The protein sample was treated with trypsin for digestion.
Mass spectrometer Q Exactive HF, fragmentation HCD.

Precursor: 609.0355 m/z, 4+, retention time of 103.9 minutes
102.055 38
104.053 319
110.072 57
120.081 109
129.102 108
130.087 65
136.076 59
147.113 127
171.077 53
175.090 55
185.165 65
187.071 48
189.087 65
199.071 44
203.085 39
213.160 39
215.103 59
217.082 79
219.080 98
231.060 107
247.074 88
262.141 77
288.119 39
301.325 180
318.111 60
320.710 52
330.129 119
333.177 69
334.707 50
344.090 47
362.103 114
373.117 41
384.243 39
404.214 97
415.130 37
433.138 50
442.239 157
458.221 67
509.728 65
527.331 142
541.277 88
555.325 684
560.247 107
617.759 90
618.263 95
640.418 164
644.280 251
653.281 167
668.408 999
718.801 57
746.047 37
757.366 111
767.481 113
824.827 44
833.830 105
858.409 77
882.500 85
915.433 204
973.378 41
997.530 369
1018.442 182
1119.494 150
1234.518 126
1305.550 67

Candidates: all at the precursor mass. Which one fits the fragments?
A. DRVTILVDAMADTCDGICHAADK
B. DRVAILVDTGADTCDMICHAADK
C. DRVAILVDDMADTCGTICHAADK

C, namely DRVAILVDDMADTCGTICHAADK.

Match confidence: 99%
Matched peaks:
- 147.11: y1
- 262.14: y2
- 333.18: y3
- 404.21: y4
- 541.28: y5
- 644.28: y6
- 757.37: y7
- 858.41: y8
- 915.43: y9
- 458.22: y9++
- 1018.44: y10
- 509.73: y10++
- 1119.49: y11
- 560.25: y11++
- 1234.52: y12
- 617.76: y12++
- 1305.55: y13
- 653.28: y13++
- 718.80: y14++
- 833.83: y16++
- 442.24: b4
- 555.33: b5
- 668.41: b6
- 334.71: b6++
- 767.48: b7
- 384.24: b7++
- 882.50: b8
- 997.53: b9
- 129.10: y1-H2O
- 130.09: y1-NH3
- 824.83: y16-H2O++
- 527.33: a5
- 640.42: a6
- 175.09: int. MA-CO
- 185.17: int. LV-CO
- 187.07: int. AD
- 189.09: int. DT-CO
- 199.07: int. DT-H2O
- 203.09: int. MA
- 213.16: int. LV
- 215.10: int. VD
- 217.08: int. DT
- 219.08: int. DM-CO
- 231.06: int. DD
- 247.07: int. DM
- 288.12: int. ADT
- 318.11: int. DMA
- 330.13: int. VDD
- 362.10: int. DDM
- 433.14: int. DDMA
- 104.05: immonium M
- 110.07: immonium H
- 618.26: y12++ iso1